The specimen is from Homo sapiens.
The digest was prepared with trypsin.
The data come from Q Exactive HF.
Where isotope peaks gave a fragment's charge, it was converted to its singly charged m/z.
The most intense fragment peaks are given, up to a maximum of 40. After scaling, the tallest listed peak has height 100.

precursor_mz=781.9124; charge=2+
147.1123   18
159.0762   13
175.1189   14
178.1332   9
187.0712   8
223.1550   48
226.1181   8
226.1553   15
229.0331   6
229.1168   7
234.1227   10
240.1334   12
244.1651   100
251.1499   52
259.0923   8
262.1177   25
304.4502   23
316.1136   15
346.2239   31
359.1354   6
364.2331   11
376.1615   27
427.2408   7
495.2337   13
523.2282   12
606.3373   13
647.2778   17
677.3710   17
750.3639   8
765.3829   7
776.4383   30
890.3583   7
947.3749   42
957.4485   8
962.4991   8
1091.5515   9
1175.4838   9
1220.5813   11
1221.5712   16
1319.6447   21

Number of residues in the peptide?
A total of 14 residues.

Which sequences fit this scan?
HLLNQAVGEEEVPK [0.99]

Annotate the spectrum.
147.1123: y1
159.0762: int(GE-CO)
187.0712: int(GE)
223.1550: a2
226.1553: y2-H2O
229.1168: int(EV)
244.1651: y2
251.1499: b2
259.0923: int(EE)
316.1136: int(GEE)
346.2239: b3-H2O
364.2331: b3
606.3373: b5
677.3710: b6
776.4383: b7
962.4991: b9
1091.5515: b10
1220.5813: b11
1319.6447: b12

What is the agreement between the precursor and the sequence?
The calculated m/z comes out at 781.9123, for an error of +0.1 ppm.

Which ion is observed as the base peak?
You are looking at y2 at m/z 244.1651, which corresponds to the last 2 residues (PK), charge 1+.

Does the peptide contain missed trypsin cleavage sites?
No, none.